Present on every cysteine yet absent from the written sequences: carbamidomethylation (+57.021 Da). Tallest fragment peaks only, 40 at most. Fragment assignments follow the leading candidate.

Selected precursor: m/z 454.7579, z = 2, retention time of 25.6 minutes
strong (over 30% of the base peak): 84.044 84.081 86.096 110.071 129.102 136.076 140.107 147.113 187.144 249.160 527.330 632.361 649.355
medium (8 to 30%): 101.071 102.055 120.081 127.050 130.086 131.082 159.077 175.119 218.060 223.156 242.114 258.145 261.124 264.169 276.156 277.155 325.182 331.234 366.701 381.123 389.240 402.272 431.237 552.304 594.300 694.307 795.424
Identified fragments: 84.044: imm(E-H2O), 84.081: imm(K-NH3), 86.096: imm(L/I), 102.055: imm(E), 129.102: y1-H2O, 130.086: y1-NH3, 136.076: imm(Y), 147.113: y1, 249.160: a2, 277.155: b2, 331.234: y2, 402.272: y3, 632.361: y5, 795.424: y6
What it could be:
1. IYTEAK(+56.03)K [0.90]
Mods: propionylation on K6 | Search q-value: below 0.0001 | Protein: Histone H1.10 (H1-10, Q92522) | Location: 70-76 | Observed mass: 907.501 Da | Order not shown by the fragments: T3-E4

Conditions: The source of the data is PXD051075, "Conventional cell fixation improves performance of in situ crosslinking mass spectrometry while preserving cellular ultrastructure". The study covers Escherichia coli and Homo sapiens. Sample conditions: strain: A549; material: cells; treatment: 4% formaldehyde fixation; dose: 1 mM labeling reagent; time: 30 min labeling; medium: Ham's F-12K with 10% FBS. The enzyme used for digestion was trypsin. Instrument = Orbitrap Eclipse; fragmentation = HCD.